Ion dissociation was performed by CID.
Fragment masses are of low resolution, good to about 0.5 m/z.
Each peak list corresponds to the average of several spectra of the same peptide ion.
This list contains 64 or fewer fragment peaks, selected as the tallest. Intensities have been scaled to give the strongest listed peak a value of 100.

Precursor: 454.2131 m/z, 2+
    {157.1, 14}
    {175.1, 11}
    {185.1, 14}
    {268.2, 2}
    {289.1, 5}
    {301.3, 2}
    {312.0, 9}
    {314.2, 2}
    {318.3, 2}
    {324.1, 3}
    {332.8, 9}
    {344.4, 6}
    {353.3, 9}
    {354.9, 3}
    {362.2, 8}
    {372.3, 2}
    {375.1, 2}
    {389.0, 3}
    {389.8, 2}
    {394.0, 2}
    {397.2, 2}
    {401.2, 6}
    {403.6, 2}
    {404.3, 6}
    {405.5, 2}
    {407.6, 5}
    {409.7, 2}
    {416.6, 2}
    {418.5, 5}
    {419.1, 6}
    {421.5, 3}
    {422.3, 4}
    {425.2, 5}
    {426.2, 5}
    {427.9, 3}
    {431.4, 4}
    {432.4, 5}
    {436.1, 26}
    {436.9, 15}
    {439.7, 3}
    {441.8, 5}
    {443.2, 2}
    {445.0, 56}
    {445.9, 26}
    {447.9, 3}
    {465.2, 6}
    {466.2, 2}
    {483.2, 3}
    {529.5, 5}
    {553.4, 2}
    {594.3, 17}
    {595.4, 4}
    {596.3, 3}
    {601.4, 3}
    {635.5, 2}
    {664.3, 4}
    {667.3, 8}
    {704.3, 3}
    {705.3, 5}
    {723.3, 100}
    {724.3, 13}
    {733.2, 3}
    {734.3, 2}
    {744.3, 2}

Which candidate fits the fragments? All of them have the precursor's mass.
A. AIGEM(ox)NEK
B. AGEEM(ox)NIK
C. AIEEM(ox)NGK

The peptide is AIEEM(ox)NGK (C).

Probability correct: 99%
Ions assigned:
a2: 157.1
b2: 185.1
b3: 314.2
y3: 318.3
y6-18^2: 353.3
y6^2: 362.2
b4-18: 425.2
b4: 443.2
parent-18^2: 445.0
y4: 465.2
y4 M+1: 466.2
y5: 594.3
y5 M+1: 595.4
b6: 704.3
y6-18: 705.3
y6: 723.3
y6 M+1: 724.3
b7-17: 744.3